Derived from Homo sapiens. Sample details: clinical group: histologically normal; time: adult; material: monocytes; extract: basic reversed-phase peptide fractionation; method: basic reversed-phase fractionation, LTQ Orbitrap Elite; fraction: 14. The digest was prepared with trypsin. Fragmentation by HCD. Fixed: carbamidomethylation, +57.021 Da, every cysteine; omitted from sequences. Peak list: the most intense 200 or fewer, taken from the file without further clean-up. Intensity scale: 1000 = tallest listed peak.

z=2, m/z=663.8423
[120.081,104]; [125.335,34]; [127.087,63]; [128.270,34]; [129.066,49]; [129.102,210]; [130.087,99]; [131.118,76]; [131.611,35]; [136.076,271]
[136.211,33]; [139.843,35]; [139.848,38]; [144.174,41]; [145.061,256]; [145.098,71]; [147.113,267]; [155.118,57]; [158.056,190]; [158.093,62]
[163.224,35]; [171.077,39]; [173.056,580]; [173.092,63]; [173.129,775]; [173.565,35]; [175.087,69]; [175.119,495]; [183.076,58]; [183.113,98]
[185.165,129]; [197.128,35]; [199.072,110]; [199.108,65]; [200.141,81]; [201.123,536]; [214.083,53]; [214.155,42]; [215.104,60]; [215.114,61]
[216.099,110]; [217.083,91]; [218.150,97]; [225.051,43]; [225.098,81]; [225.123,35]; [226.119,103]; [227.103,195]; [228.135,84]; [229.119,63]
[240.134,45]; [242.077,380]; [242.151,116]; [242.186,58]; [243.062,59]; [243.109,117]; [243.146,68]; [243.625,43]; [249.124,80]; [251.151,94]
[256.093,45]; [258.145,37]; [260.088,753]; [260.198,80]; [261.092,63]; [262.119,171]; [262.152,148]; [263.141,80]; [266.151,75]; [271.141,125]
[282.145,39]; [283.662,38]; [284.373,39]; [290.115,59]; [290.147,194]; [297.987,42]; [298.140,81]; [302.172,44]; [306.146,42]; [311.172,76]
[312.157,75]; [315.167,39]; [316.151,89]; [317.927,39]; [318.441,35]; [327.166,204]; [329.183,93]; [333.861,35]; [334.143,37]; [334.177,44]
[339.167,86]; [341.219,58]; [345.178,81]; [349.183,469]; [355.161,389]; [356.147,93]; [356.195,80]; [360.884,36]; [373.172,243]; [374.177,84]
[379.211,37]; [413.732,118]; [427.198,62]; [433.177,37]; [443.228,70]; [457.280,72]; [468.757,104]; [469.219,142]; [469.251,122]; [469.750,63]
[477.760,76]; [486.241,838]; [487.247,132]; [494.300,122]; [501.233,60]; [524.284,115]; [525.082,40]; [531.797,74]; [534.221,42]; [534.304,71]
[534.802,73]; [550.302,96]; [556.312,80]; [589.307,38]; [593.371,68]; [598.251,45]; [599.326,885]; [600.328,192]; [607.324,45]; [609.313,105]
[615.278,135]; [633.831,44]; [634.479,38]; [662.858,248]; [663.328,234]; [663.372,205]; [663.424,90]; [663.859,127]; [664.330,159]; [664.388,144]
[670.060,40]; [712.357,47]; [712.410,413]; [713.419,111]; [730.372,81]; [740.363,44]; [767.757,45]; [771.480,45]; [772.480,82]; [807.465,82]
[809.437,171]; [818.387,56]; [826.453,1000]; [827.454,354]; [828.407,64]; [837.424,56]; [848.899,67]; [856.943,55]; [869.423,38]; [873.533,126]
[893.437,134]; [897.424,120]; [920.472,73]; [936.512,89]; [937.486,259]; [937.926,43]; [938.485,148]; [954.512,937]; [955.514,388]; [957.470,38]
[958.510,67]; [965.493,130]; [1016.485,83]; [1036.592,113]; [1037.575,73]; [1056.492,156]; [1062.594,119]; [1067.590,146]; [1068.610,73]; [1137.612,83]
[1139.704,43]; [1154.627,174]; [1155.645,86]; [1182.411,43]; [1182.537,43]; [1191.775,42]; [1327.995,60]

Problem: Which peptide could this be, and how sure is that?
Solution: (carb)-ESLQNLLHSSR
Confidence: very high, 99%

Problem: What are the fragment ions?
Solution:
- a1, 145.061
- y1-NH3, 158.093
- b1, 173.056
- internal-SL-CO, 173.129
- y1, 175.119
- internal-SL-H2O, 183.113
- internal-NL-CO, 200.141
- internal-SL, 201.123
- internal-LQ-CO, 214.155
- internal-QN-CO, 215.114
- internal-HS, 225.098
- internal-NL, 228.135
- b2-H2O, 242.077
- internal-LQ, 242.151
- internal-QN, 243.109
- internal-LH, 251.151
- b2, 260.088
- b2 13C, 261.092
- y2, 262.152
- internal-SLQ-H2O, 311.172
- internal-SLQ, 329.183
- internal-NLL, 341.219
- a3, 345.178
- y3, 349.183
- b3-H2O, 355.161
- internal-LQN, 356.195
- b3, 373.172
- b3 13C, 374.177
- y7^2+, 413.732
- internal-SLQN, 443.228
- y8-H2O^2+, 468.757
- y4-NH3, 469.219
- y8-NH3^2+, 469.251
- y8-NH3^2+ 13C, 469.750
- y8^2+, 477.760
- y4, 486.241
- y4 13C, 487.247
- b4, 501.233
- y9^2+, 534.304
- y9^2+ 13C, 534.802
- b5-NH3, 598.251
- y5, 599.326
- y5 13C, 600.328
- b5, 615.278
- y6, 712.410
- y6 13C, 713.419
- y7, 826.453
- y7 13C, 827.454
- y8-NH3, 937.486
- y8-NH3 13C, 938.485
- y8, 954.512
- y8 13C, 955.514
- y9, 1067.590
- y10, 1154.627